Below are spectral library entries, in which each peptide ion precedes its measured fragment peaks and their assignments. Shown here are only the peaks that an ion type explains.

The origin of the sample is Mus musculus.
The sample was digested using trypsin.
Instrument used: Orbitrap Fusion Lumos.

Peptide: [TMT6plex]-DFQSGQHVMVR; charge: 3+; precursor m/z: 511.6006
120.081/23 Imm-F;
145.061/8 internal SG;
158.093/17 y1-NH3;
175.119/81 y1;
203.122/23 internal VM-CO;
209.140/26 internal HV-CO;
230.171/100 cleaved tag;
231.117/15 internal VM;
237.135/23 internal HV;
257.161/23 y2-NH3;
274.188/11 y2;
321.182/19 y5++;
345.198/63 b1;
368.176/8 internal HVM;
376.698/4 y6-NH3++;
388.202/11 y3-NH3;
405.228/70 y3;
410.179/5 internal SGQH;
464.271/29 a2;
487.271/5 y4-NH3;
492.266/62 b2;
504.297/90 y4;
506.739/6 b7-NH3++;
515.252/8 b7++;
592.330/16 a3;
620.325/57 b3;
624.329/6 y5-NH3;
641.356/48 y5;
679.362/8 a4;
689.346/6 b4-H2O;
707.357/21 b4;
736.385/6 a5;
746.367/6 b5-H2O;
752.389/9 y6-NH3;
764.379/32 b5;
769.413/5 y6;
809.410/6 y7-NH3;
826.436/11 y7;
864.442/23 a6;
875.413/4 b6-NH3;
892.436/45 b6;
896.441/5 y8-NH3;
913.467/14 y8
Chance of being right: 99%

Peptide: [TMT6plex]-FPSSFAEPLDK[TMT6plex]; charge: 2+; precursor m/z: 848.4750
120.081/4 Imm-F;
167.082/1 internal PS-H2O;
183.150/1 internal PL-CO;
185.093/2 internal PS;
201.088/1 internal AE;
211.145/1 internal PL;
219.114/1 internal FA;
230.171/100 cleaved tag;
235.108/1 internal SF;
254.114/5 internal PSS-H2O;
272.125/3 internal PSS;
306.146/1 internal SFA;
326.172/3 internal PLD;
349.245/25 a1;
359.250/1 y1-NH3;
376.277/51 y1;
377.240/25 b1;
419.194/2 internal PSSF;
490.231/2 internal PSSFA;
491.304/7 y2;
533.330/1 a3;
543.315/2 b3-H2O;
561.325/3 b3;
604.389/2 y3;
619.274/3 internal PSSFAE;
620.363/3 a4;
630.347/1 b4-H2O;
648.358/5 b4;
683.431/1 y4-H2O;
701.442/34 y4;
767.431/4 a5;
795.426/6 b5;
812.474/2 y5-H2O;
830.483/4 y5;
838.468/2 a6;
866.463/6 b6;
901.521/4 y6;
967.510/3 a7;
995.505/6 b7;
1048.591/1 y7;
1135.623/1 y8;
1222.656/1 y9;
1319.706/5 y10
Chance of being right: 99%

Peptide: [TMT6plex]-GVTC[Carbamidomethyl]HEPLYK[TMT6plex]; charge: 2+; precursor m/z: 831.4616
230.171/100 cleaved tag;
259.197/7 a1;
267.109/5 internal HE;
287.192/28 b1;
298.097/7 internal C[Carbamidomethyl]H;
358.266/27 a2;
376.276/49 y1;
386.261/29 b2;
427.139/6 internal C[Carbamidomethyl]HE;
457.224/9 b6++;
459.313/9 a3;
487.309/25 b3;
539.339/29 y2;
619.345/17 a4;
647.339/27 b4;
652.425/10 y3;
749.477/92 y4;
756.404/33 a5;
784.398/27 b5;
860.512/7 y5-H2O;
878.518/5 y5;
885.447/23 a6;
913.439/41 b6;
1010.492/8 b7
Chance of being right: 99%

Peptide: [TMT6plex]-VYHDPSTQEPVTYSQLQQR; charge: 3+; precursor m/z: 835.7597
157.097/7 internal PS-CO;
167.082/6 internal PS-H2O;
169.134/21 internal PV-CO;
175.119/17 y1;
185.092/9 internal PS;
197.129/12 internal PV;
216.098/7 internal SQ;
230.113/8 internal TQ;
230.170/47 cleaved tag;
237.124/5 internal TY-CO;
240.099/7 internal QE-H2O;
253.093/7 internal HD;
258.109/4 internal QE;
265.118/5 internal TY;
280.166/9 internal PVT-H2O;
286.151/7 y2-NH3;
298.176/12 internal PVT;
301.130/6 internal YH;
301.244/19 a1;
315.184/21 b3++;
329.239/29 b1;
372.698/62 b4++;
416.157/9 internal YHD;
421.224/9 b5++;
455.735/20 b6-H2O++;
464.308/9 a2;
464.740/11 b6++;
492.303/44 b2;
506.260/6 b7-H2O++;
544.320/6 y4;
570.289/8 b8-H2O++;
579.294/9 b8++;
601.367/12 a3;
629.361/23 b3;
744.388/100 b4;
759.412/20 y6;
922.474/25 y7;
928.469/5 b6;
1023.521/37 y8;
1122.587/15 y9;
1201.622/5 y10-H2O;
1202.608/5 y10-NH3;
1219.642/72 y10;
1286.612/4 b9;
1348.686/7 y11
Chance of being right: 99%

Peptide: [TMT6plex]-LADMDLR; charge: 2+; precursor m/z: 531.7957
157.109/2 y1-H2O;
158.093/7 y1-NH3;
175.119/33 y1;
187.072/1 internal AD;
201.124/2 internal DL-CO;
229.119/1 internal DL;
230.171/36 cleaved tag;
247.075/2 internal DM;
270.193/1 y2-H2O;
271.177/9 y2-NH3;
288.204/100 y2;
315.260/9 a1;
343.255/14 b1;
386.204/2 y3-NH3;
386.297/1 a2;
403.231/1 y3;
414.292/6 b2;
433.139/2 internal ADMD;
529.319/27 b3;
534.271/7 y4;
632.365/1 a4;
660.360/6 b4;
720.335/2 y6;
775.386/36 b5
Chance of being right: 99%